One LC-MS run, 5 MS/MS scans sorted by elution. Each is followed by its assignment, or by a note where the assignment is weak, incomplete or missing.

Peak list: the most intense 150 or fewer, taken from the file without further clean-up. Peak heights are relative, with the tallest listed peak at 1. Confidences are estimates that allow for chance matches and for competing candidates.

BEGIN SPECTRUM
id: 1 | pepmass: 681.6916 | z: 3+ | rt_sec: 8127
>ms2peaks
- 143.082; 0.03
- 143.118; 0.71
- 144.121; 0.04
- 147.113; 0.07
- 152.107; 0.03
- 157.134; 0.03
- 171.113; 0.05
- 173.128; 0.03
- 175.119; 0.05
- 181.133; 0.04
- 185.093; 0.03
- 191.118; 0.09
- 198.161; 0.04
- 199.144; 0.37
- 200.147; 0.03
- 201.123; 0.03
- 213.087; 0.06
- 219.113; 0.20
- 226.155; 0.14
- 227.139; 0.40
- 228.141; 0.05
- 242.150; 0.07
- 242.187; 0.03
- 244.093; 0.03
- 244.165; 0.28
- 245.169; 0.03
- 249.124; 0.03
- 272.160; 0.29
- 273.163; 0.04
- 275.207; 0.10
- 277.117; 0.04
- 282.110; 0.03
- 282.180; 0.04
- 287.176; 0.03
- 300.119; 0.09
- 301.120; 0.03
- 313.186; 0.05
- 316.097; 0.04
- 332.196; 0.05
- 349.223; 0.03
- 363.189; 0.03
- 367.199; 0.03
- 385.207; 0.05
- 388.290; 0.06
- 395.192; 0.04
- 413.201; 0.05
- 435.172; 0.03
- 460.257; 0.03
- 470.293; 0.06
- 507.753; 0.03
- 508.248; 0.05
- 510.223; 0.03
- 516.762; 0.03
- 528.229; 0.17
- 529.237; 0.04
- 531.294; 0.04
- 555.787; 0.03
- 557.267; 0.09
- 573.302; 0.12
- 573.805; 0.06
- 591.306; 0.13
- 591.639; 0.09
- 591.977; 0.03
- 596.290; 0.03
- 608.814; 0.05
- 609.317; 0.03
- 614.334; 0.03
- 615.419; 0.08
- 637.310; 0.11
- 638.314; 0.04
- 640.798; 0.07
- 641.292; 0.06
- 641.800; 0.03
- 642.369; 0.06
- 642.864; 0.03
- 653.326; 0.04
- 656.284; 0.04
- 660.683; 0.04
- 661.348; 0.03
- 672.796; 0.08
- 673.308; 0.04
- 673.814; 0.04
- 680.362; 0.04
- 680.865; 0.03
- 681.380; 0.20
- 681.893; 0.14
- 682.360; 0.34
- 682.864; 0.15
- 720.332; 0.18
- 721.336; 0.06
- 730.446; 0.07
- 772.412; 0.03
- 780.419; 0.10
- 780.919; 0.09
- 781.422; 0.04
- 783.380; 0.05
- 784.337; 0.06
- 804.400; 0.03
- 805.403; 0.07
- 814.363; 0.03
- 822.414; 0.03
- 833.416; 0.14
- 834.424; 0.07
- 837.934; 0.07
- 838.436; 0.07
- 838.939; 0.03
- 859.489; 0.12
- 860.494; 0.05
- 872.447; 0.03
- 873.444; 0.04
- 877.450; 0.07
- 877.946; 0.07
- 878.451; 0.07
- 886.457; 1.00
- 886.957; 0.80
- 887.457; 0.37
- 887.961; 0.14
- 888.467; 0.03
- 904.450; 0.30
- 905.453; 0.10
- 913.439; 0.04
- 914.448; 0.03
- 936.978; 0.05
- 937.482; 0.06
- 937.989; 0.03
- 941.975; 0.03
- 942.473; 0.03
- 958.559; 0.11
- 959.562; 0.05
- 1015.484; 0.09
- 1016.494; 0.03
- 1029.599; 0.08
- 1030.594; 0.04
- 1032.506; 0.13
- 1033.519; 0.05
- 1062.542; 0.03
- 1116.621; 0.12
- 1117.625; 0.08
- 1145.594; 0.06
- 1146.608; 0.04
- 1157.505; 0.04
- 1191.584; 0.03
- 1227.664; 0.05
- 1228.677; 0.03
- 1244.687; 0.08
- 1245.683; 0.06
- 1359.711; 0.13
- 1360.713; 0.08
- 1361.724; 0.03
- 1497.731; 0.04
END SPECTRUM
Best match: (+57.02)-LTPDSIDQSAVEDQVIKK
Probability: 0.85
Also possible: -
Labelled peaks: {"143.118": "a1", "144.121": "a1 M+1", "147.113": "y1", "171.113": "b1", "173.128": "internal-SI-CO", "185.093": "internal-PD-CO", "201.123": "internal-SI", "213.087": "internal-PD", "242.187": "internal-IK", "244.093": "internal-DQ", "244.165": "a2", "245.169": "a2 M+1", "272.160": "b2", "273.163": "b2 M+1", "275.207": "y2", "282.110": "internal-PDS-H2O", "300.119": "internal-PDS", "301.120": "internal-PDS M+1", "388.290": "y3", "413.201": "internal-PDSI", "528.229": "internal-PDSID", "529.237": "internal-PDSID M+1", "591.306": "y16 3+", "591.639": "y16 3+ M+1", "591.977": "y16 3+ M+2", "614.334": "y11-NH3 2+", "615.419": "y5", "656.284": "internal-PDSIDQ", "730.446": "y6", "780.419": "y14 2+", "780.919": "y14 2+ M+1", "781.422": "y14 2+ M+2", "837.934": "y15 2+", "838.436": "y15 2+ M+1", "838.939": "y15 2+ M+2", "859.489": "y7", "860.494": "y7 M+1", "877.450": "y16-H2O 2+", "877.946": "y16-H2O 2+ M+1", "878.451": "y16-H2O 2+ M+2", "886.457": "y16 2+", "886.957": "y16 2+ M+1", "887.457": "y16 2+ M+2", "887.961": "y16 2+ M+3", "936.978": "y17 2+", "937.482": "y17 2+ M+1", "937.989": "y17 2+ M+2", "958.559": "y8", "959.562": "y8 M+1", "1029.599": "y9", "1030.594": "y9 M+1", "1116.621": "y10", "1117.625": "y10 M+1", "1227.664": "y11-NH3", "1228.677": "y11-NH3 M+1", "1244.687": "y11", "1245.683": "y11 M+1", "1359.711": "y12", "1360.713": "y12 M+1", "1361.724": "y12 M+2"}

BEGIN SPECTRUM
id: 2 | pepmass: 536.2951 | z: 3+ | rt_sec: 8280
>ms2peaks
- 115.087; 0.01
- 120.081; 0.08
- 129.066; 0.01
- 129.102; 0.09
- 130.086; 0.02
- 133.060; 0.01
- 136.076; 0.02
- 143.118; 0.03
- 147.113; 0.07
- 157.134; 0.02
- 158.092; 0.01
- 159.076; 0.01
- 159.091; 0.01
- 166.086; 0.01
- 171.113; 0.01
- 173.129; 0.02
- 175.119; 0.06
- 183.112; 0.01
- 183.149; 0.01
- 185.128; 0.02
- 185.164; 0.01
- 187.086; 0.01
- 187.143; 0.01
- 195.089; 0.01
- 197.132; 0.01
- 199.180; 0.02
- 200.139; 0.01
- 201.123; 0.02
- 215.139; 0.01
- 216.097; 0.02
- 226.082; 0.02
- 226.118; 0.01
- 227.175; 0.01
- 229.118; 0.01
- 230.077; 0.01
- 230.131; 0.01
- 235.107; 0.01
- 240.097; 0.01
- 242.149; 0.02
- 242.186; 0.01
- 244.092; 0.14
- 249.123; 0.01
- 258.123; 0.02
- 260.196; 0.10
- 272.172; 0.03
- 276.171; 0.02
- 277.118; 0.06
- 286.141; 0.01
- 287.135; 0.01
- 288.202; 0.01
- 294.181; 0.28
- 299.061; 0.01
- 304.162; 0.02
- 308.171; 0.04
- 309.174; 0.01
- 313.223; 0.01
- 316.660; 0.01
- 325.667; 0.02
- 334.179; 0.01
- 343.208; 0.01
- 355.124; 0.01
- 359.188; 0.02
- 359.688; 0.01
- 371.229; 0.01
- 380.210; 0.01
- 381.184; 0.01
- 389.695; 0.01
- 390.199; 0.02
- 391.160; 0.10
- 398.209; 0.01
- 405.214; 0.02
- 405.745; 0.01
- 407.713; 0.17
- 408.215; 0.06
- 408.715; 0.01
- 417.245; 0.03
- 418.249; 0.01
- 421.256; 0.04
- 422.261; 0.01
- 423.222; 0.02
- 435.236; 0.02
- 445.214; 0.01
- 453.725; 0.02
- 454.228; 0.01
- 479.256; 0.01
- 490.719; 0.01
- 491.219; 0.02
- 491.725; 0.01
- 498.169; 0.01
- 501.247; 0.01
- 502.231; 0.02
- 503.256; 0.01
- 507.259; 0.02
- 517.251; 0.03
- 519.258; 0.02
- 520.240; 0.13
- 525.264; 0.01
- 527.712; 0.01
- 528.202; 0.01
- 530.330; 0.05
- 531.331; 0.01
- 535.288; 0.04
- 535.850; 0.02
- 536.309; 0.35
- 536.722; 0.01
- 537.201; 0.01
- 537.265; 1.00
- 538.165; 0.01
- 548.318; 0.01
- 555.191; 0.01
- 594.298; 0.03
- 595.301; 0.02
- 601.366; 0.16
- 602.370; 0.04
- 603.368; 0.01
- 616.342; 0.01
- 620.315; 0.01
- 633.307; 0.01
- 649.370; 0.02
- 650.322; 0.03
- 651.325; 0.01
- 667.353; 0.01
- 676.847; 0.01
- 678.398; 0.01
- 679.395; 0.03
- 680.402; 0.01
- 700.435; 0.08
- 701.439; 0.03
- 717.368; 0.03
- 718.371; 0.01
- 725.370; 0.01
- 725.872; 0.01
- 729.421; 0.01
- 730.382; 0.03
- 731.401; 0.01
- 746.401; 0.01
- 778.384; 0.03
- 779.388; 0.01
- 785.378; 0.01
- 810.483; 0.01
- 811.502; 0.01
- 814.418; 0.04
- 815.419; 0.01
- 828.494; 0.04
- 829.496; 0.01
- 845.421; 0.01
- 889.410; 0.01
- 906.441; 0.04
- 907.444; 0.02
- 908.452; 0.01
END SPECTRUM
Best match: HGLLNDQQVALIER picked at isotope +1
Probability: 0.99
Also possible: -
Labelled peaks: {"158.092": "y1-NH3", "175.119": "y1", "195.089": "b2", "287.135": "y2-NH3", "304.162": "y2", "308.171": "b3", "309.174": "b3 M+1", "316.660": "b6-H2O 2+", "325.667": "b6 2+", "381.184": "b7-NH3 2+", "389.695": "b7 2+", "390.199": "b7 2+ M+1", "405.745": "y7-H2O 2+", "417.245": "y3", "418.249": "y3 M+1", "421.256": "b4", "422.261": "b4 M+1", "445.214": "b8-NH3 2+", "453.725": "b8 2+", "454.228": "b8 2+ M+1", "503.256": "b9 2+", "530.330": "y4", "531.331": "y4 M+1", "601.366": "y5", "602.370": "y5 M+1", "603.368": "y5 M+2", "650.322": "b6", "651.325": "b6 M+1", "700.435": "y6", "701.439": "y6 M+1", "778.384": "b7", "779.388": "b7 M+1", "810.483": "y7-H2O", "828.494": "y7", "829.496": "y7 M+1", "889.410": "b8-NH3", "906.441": "b8", "907.444": "b8 M+1", "908.452": "b8 M+2"}

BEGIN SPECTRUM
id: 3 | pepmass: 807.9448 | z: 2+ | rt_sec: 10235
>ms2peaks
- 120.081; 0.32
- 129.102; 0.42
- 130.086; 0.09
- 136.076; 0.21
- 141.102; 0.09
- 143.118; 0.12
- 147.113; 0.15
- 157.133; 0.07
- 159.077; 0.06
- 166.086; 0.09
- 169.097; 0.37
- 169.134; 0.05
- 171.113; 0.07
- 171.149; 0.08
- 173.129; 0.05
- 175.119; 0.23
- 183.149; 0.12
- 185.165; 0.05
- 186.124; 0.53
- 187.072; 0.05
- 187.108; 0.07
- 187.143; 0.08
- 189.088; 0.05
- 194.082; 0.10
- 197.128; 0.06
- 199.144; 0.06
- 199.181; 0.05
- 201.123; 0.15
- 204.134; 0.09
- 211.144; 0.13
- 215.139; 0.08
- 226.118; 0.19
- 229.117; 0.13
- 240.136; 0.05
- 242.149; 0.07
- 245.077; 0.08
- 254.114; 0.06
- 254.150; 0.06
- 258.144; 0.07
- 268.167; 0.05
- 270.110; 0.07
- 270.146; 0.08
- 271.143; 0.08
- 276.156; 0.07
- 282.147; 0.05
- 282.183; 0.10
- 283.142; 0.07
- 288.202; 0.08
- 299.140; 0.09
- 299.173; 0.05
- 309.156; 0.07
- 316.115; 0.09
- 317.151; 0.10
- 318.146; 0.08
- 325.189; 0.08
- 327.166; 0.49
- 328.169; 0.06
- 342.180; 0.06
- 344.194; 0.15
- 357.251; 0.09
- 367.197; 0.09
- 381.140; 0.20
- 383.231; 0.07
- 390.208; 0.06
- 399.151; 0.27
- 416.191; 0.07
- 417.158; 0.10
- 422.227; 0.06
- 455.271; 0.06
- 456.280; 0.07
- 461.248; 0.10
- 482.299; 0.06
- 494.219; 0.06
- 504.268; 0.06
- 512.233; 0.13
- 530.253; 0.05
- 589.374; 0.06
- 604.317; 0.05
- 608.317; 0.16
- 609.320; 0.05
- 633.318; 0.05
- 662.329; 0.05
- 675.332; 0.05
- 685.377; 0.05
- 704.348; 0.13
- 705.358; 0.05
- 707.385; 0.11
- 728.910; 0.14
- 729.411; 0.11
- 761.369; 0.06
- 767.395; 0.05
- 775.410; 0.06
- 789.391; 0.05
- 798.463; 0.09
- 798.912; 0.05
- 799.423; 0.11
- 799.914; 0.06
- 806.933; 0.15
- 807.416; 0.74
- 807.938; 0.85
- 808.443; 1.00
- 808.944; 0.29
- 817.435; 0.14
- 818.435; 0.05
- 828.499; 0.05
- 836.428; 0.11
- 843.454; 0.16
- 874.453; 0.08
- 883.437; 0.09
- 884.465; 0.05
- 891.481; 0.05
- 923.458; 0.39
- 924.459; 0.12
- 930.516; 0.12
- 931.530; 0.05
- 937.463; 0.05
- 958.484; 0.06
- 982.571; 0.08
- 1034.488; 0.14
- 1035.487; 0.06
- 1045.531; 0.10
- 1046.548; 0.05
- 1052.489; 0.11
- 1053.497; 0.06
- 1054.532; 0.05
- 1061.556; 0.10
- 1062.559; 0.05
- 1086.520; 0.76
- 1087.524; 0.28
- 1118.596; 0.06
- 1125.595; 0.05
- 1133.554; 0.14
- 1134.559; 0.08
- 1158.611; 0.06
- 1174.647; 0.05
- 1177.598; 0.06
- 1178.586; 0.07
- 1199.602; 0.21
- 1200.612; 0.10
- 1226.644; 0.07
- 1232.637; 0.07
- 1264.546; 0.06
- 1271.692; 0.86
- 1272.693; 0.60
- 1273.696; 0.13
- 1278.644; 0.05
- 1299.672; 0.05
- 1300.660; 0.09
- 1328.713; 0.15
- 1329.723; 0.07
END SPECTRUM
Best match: TGK(+57.02)PLMIIAEDIEK
Probability: 0.35
Also possible: (+57.02)-TGKPLMIIAEDIEK 0.35
Labelled peaks under the best match: {"129.102": "y1-H2O", "130.086": "y1-NH3", "147.113": "y1", "159.077": "b2", "258.144": "y2-H2O", "276.156": "y2", "316.115": "internal-AED", "327.166": "b3-NH3", "328.169": "b3-NH3 M+1", "344.194": "b3", "455.271": "internal-PLMI", "456.280": "b8 2+", "504.268": "y4", "633.318": "y5", "685.377": "b6", "704.348": "y6", "728.910": "y12 2+", "729.411": "y12 2+ M+1", "798.463": "b7", "799.423": "prec-NH3 2+", "817.435": "y7", "818.435": "y7 M+1", "930.516": "y8", "982.571": "b9", "1061.556": "y9", "1062.559": "y9 M+1", "1174.647": "y10", "1226.644": "b11", "1271.692": "y11", "1272.693": "y11 M+1", "1273.696": "y11 M+2"}

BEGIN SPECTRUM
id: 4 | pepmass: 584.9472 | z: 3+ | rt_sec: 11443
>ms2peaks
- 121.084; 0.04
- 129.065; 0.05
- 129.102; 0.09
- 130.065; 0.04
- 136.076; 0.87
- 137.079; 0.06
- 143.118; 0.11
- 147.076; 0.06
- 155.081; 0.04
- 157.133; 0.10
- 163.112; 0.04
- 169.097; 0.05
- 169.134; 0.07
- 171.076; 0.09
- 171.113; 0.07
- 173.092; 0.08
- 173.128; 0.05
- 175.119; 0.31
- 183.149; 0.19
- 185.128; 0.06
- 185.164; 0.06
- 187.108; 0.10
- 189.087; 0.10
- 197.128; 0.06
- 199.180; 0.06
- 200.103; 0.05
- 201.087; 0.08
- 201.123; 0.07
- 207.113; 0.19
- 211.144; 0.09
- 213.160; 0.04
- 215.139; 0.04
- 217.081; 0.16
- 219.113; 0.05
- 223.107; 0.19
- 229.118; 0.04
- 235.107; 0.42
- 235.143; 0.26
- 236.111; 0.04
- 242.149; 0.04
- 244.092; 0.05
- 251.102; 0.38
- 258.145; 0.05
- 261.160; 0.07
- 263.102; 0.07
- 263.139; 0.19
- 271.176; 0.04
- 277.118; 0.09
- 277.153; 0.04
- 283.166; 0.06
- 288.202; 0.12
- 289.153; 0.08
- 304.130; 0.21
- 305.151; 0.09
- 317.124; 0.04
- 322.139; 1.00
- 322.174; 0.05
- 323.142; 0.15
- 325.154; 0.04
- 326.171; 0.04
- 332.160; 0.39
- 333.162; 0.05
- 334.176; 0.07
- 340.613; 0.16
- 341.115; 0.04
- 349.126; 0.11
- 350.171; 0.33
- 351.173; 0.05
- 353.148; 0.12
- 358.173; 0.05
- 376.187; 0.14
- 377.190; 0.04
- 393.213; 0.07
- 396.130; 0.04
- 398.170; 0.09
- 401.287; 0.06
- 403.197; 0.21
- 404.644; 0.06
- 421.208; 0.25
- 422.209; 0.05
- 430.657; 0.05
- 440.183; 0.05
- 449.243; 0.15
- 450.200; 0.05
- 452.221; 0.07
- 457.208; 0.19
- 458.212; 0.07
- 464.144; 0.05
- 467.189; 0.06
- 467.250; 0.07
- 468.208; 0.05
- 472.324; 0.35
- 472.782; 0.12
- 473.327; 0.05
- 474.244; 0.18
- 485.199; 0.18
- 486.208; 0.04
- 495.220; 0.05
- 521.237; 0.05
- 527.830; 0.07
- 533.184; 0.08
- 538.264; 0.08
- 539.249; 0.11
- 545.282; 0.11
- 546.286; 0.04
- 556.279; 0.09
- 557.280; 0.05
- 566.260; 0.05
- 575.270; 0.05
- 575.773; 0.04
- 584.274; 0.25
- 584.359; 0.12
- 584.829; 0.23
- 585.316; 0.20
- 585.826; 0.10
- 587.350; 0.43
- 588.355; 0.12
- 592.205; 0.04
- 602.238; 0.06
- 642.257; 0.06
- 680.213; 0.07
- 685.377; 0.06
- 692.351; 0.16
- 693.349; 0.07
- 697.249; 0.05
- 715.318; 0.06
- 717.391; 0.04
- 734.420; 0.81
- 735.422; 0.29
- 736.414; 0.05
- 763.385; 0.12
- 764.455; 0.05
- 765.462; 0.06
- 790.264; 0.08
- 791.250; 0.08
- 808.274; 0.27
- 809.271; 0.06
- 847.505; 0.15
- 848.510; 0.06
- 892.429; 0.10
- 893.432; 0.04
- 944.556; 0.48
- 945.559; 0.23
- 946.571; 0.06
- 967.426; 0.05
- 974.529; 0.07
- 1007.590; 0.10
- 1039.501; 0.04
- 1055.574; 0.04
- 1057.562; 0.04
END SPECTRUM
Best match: TDSDNM(+15.99)QPLFDAILR picked at isotope +1
Probability: 0.99
Also possible: -
Labelled peaks: {"175.119": "y1", "189.087": "a2", "217.081": "b2", "271.176": "y2-NH3", "288.202": "y2", "376.187": "internal-LFD", "377.190": "internal-LFD M+1", "401.287": "y3", "464.144": "internal-SDNM(+15.99)", "472.324": "y4", "472.782": "y8 2+", "473.327": "y4 M+1", "533.184": "b5", "587.350": "y5", "588.355": "y5 M+1", "680.213": "b6", "717.391": "y6-NH3", "734.420": "y6", "735.422": "y6 M+1", "790.264": "b7-H2O", "791.250": "b7-NH3", "808.274": "b7", "809.271": "b7 M+1", "847.505": "y7", "848.510": "y7 M+1", "944.556": "y8", "945.559": "y8 M+1", "946.571": "y8 M+2"}

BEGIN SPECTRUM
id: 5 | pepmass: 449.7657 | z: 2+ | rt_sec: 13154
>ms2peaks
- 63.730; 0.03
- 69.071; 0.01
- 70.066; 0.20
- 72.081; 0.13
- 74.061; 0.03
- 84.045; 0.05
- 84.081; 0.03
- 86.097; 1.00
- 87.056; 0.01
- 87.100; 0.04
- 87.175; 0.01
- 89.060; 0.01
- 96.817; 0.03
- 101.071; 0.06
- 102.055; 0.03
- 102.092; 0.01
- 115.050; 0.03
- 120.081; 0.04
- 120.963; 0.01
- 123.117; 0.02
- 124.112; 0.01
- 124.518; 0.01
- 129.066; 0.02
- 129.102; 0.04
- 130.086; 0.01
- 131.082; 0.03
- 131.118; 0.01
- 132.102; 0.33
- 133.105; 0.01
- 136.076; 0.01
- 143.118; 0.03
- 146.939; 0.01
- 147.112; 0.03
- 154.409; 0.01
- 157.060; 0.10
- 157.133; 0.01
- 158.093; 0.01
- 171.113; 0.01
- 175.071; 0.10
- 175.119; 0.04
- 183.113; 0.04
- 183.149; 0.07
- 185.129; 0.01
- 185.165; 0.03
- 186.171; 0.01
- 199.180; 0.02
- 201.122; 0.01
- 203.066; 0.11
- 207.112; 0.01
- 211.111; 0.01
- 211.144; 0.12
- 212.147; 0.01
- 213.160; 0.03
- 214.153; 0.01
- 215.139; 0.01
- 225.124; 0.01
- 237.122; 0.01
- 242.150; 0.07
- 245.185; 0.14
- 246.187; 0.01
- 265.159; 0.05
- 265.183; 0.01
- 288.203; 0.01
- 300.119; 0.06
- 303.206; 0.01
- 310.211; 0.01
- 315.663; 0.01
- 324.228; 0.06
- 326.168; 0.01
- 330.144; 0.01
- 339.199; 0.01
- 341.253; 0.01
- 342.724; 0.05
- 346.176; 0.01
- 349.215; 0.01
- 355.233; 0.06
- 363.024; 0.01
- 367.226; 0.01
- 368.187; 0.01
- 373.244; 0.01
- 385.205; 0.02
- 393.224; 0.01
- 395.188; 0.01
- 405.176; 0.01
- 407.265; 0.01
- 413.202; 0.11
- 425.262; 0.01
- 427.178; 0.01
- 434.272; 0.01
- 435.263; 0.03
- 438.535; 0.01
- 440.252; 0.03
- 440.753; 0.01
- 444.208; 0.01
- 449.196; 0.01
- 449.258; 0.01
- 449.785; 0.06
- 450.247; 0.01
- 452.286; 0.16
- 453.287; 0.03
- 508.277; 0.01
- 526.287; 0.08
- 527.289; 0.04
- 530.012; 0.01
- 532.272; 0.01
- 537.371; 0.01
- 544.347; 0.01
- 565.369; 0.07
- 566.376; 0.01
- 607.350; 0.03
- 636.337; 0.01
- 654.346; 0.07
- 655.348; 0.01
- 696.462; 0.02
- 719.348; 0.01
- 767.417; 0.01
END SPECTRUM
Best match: SDPLLQLI
Probability: 0.98
Also possible: -
Labelled peaks: {"70.066": "P immonium", "84.045": "Q-NH3 immonium", "86.097": "L/I immonium", "87.100": "L/I immonium M+1", "101.071": "Q immonium", "132.102": "y1", "133.105": "y1 M+1", "175.071": "a2", "183.149": "internal-PL-CO", "203.066": "b2", "211.144": "internal-PL", "212.147": "internal-PL M+1", "214.153": "internal-LQ-CO", "242.150": "internal-LQ", "245.185": "y2", "246.187": "y2 M+1", "300.119": "b3", "324.228": "internal-PLL", "326.168": "internal-DPL", "355.233": "y3-H2O", "373.244": "y3", "385.205": "a4", "395.188": "b4-H2O", "413.202": "b4", "452.286": "internal-PLLQ", "453.287": "internal-PLLQ M+1", "508.277": "b5-H2O", "526.287": "b5", "527.289": "b5 M+1", "565.369": "internal-PLLQL", "566.376": "internal-PLLQL M+1", "636.337": "b6-H2O", "654.346": "b6", "655.348": "b6 M+1", "696.462": "y6"}

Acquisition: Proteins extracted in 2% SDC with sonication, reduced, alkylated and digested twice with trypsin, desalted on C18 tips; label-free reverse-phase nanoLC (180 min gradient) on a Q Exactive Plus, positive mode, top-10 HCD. Sample details: organism: Synechococcus; treatment: uninfected. Proteins were subjected to digestion with trypsin. The peptide ions were fragmented by HCD.